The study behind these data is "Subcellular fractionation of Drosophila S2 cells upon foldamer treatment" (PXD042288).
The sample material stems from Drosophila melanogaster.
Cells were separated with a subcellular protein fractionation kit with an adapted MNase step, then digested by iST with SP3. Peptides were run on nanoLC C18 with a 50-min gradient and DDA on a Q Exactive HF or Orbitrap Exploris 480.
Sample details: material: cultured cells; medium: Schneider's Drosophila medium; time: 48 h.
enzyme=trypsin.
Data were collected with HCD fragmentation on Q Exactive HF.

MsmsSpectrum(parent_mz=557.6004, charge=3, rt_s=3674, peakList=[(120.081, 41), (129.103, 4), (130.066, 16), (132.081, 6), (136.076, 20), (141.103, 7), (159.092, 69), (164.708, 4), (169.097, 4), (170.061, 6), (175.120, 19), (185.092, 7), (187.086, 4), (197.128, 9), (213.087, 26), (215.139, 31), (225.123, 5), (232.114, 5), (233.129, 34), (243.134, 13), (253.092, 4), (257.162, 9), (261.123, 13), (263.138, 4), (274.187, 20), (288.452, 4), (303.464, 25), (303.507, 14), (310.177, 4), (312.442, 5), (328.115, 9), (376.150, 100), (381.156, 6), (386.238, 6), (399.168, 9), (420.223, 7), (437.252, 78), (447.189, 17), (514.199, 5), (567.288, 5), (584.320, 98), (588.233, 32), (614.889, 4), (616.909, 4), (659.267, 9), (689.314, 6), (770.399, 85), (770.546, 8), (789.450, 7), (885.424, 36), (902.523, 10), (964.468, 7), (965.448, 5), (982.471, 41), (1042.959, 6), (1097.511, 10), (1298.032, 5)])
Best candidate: ELAPYDPDWFYVR (prob. 0.99)
Modifications: none; Precursor mass error: +1.0 ppm; Taxon: Drosophila melanogaster; Stretches of unproven order: E1-L2, A3-Y5
Identified fragments:
120.081 → F immonium
136.076 → Y immonium
141.103 → internal AP-CO
159.092 → W immonium
169.097 → internal AP
175.120 → y1
185.092 → internal DP-CO
213.087 → internal DP
215.139 → a2
225.123 → b2-H2O
233.129 → internal PY-CO
243.134 → b2
257.162 → y2-NH3
261.123 → internal PY
263.138 → internal YV
274.187 → y2
328.115 → internal DPD
376.150 → internal PYD
399.168 → internal PDW
420.223 → y3-NH3
437.252 → y3
447.189 → internal APYD
567.288 → y4-NH3
584.320 → y4
588.233 → internal PYDPD
689.314 → b6
770.399 → y5
885.424 → y6
964.468 → y7-H2O
965.448 → y7-NH3
982.471 → y7
1097.511 → y8